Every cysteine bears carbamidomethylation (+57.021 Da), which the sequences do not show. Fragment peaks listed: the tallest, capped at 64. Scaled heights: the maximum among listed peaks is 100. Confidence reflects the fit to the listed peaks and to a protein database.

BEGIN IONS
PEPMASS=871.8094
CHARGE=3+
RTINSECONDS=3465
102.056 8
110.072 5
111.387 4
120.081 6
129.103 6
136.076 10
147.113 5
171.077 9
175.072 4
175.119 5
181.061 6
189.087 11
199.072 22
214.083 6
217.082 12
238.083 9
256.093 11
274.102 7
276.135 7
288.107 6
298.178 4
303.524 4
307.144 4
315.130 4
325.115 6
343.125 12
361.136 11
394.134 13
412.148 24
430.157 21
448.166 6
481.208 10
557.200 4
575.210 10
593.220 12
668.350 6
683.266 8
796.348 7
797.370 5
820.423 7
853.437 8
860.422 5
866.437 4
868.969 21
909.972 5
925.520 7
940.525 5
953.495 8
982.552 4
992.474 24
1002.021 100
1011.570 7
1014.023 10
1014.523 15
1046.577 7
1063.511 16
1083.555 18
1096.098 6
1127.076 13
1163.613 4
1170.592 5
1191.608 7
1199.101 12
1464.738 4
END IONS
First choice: FGAFVEILPGKDGLVHISQLSTER
P(correct): 0.90
Elemental formula: C119H189N31O35; Theoretical neutral mass: 2612.3962 Da; Error: +3.9 ppm; Neutral mass: 2612.406 Da
Annotated peaks: y1 = 175.119, y7 = 820.423, y16^2+ = 868.969, y17^2+ = 925.520, y19^2+ = 1046.577, b3 = 276.135, imm(E) = 102.056, imm(H) = 110.072, imm(F) = 120.081

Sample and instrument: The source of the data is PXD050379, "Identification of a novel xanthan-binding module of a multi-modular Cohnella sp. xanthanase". Organism(s): Cohnella sp. Sample details: strain: 56 VKM B-36720; genome: JAZDQE000000000; material: culture supernatant (secretome); extract: in-gel tryptic digest. Proteolysis was carried out with trypsin. Fragmentation: HCD; instrument: Q Exactive HF.